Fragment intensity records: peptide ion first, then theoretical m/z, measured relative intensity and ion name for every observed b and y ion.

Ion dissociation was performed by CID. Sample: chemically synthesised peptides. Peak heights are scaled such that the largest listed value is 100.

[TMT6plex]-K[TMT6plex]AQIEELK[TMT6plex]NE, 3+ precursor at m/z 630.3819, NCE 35
262.10	2	y2
294.22	9	b1++
329.74	14	b2++
393.77	80	b3++
431.25	2	y5++
450.31	17	b4++
514.83	46	b5++
552.31	2	y7++
579.35	100	b6++
587.43	57	b1
616.34	11	y8++
619.36	25	y3
635.89	28	b7++
658.47	5	b2
732.45	31	y4
786.52	9	b3
814.52	12	b8++
861.49	28	y5
871.54	8	b9++
899.61	5	b4
990.53	23	y6
1028.65	5	b5
1103.61	12	y7
1157.69	6	b6
1231.67	2	y8
1270.78	5	b7
1302.71	5	y9

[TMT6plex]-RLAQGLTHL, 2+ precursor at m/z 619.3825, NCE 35
269.16	18	y2
370.21	10	y3
378.24	1	b5++
386.27	6	b1
434.78	6	b6++
483.29	2	y4
485.31	21	b7++
499.36	2	b2
540.31	77	y5
553.84	100	b8++
570.39	7	b3
668.37	1	y6
698.45	10	b4
739.41	5	y7
755.47	5	b5
852.49	7	y8
868.56	24	b6
969.60	39	b7

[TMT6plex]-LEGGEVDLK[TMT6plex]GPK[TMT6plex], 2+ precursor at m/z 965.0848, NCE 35
343.25	6	b1
376.28	7	y1
472.30	15	b2
473.33	12	y2
529.32	5	b3
530.35	22	y3
558.36	3	y6++
586.34	5	b4
607.90	5	y7++
672.42	2	y8++
700.41	11	b9++
715.38	23	b5
729.44	22	y10++
777.45	4	b11++
793.96	8	y11++
814.45	12	b6
887.61	46	y4
929.48	100	b7
1000.69	86	y5
1042.56	9	b8
1115.72	18	y6
1214.79	13	y7
1343.83	2	y8
1399.82	21	b9
1400.85	12	y9
1456.84	9	b10
1457.87	21	y10
1586.92	8	y11

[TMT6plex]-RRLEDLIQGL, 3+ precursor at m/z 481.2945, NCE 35
189.12	8	y2
317.18	3	y3
392.75	4	b4++
506.81	8	b6++
543.35	2	y5
563.35	48	b7++
627.38	100	b8++
655.89	49	b9++

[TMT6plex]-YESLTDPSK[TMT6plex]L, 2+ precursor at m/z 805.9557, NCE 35
393.23	4	b1
489.36	2	y2
522.28	8	b2
576.39	1	y3
609.31	5	b3
609.84	1	y9++
673.44	100	y4
722.39	6	b4
740.41	9	b9++
788.47	5	y5
823.44	4	b5
889.52	5	y6
938.47	93	b6
1002.60	2	y7
1089.64	6	y8
1218.68	3	y9

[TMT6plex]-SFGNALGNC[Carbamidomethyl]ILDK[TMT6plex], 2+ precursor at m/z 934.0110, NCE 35
317.20	7	b1
376.28	97	y1
464.27	11	b2
491.30	22	y2
521.29	10	b3
604.39	26	y3
616.85	1	y9++
635.34	41	b4
706.37	57	b5
717.47	13	y4
775.91	1	y12++
819.46	57	b6
876.48	21	b7
877.50	25	y5
990.52	22	b8
991.54	23	y6
1048.57	83	y7
1150.55	16	b9
1161.65	36	y8
1232.69	20	y9
1263.64	21	b10
1346.73	6	y10
1376.72	19	b11
1403.75	19	y11
1491.75	100	b12
1550.82	11	y12

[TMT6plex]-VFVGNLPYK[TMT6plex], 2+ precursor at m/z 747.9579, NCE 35
329.24	25	b1
375.24	3	y4++
376.28	22	y1
476.31	36	b2
539.34	6	y2
575.38	38	b3
583.84	1	y8++
632.40	16	b4
636.39	100	y3
859.52	61	b6
863.52	13	y5
920.54	47	y6
1019.61	23	y7
1119.64	7	b8
1166.68	42	y8

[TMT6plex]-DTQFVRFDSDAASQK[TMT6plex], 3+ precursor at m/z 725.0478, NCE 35
345.20	12	b1
376.28	9	y1
446.24	2	b2
488.77	8	b6++
504.33	6	y2
562.31	3	b7++
574.30	12	b3
591.37	16	y3
619.82	100	b8++
662.40	11	y4
663.34	10	b9++
677.35	4	y10++
733.44	43	y5
756.37	5	b11++
791.89	12	b12++
800.42	4	y12++
820.44	11	b5
835.40	6	b13++
848.47	4	y6
864.45	3	y13++
899.43	8	b14++
914.97	29	y14++
935.50	31	y7
1050.53	3	y8
1197.59	3	y9
1238.64	2	b8
1440.70	2	b10

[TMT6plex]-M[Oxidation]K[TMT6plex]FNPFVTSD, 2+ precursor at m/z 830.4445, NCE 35
322.12	2	y3
377.21	2	b1
421.19	2	y4
546.82	5	b5++
568.26	2	y5
620.35	78	b6++
642.35	7	y9++
665.31	19	y6
669.89	100	b7++
720.41	77	b8++
734.46	7	b2
763.93	65	b9++
779.36	21	y7
881.53	6	b3
926.43	2	y8
995.57	25	b4
1092.63	2	b5
1239.70	4	b6
1283.68	3	y9
1338.76	4	b7
1439.81	3	b8

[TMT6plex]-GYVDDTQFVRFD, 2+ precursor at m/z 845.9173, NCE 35
287.19	2	b1
437.21	2	y3
450.26	6	b2
456.73	3	y7++
536.28	3	y4
549.32	7	b3
571.76	2	y9++
621.29	1	y10++
664.35	32	b4
683.35	6	y5
702.83	4	y11++
705.86	31	b10++
779.38	100	b5
811.41	6	y6
880.42	4	b6
912.46	43	y7
1008.48	8	b7
1027.48	20	y8
1142.51	4	y9
1155.55	6	b8
1241.58	3	y10
1254.62	4	b9
1404.64	1	y11

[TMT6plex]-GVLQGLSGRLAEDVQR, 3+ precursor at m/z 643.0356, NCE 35
287.19	3	b1
359.18	3	y6++
386.26	7	b2
402.25	65	y3
415.72	1	y7++
499.34	8	b3
517.27	13	y4
522.28	3	y9++
549.34	17	b9++
565.80	3	y10++
605.88	7	b10++
622.34	18	y11++
627.40	23	b4
684.42	13	b5
705.92	17	b12++
714.88	6	y13++
717.35	8	y6
763.43	100	b13++
771.42	6	y14++
797.51	7	b6
812.96	24	b14++
830.44	11	y7
876.99	18	b15++
884.54	7	b7
1130.59	1	y10

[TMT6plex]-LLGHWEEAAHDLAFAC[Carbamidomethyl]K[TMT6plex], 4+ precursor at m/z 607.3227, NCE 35
268.66	7	y2++
304.18	6	y3++
325.71	2	b4++
376.28	26	y1
377.71	13	y4++
413.23	1	y5++
418.75	2	b5++
458.58	1	b10+++
483.27	3	b6++
496.92	26	b11+++
513.36	2	b3
534.61	49	b12+++
536.31	58	y2
547.80	2	b7++
558.29	100	b13+++
583.31	2	b8++
592.96	3	y13+++
595.81	1	y8++
618.83	2	b9++
631.33	33	y9++
650.42	4	b4
666.85	1	y10++
684.34	6	b16+++
687.36	3	b10++
695.35	1	y16+++
731.37	1	y11++
744.88	6	b11++
754.41	15	y4
795.89	3	y12++
801.42	13	b12++
825.45	6	y5
836.94	87	b13++
888.93	2	y13++
910.47	31	b14++
945.99	14	b15++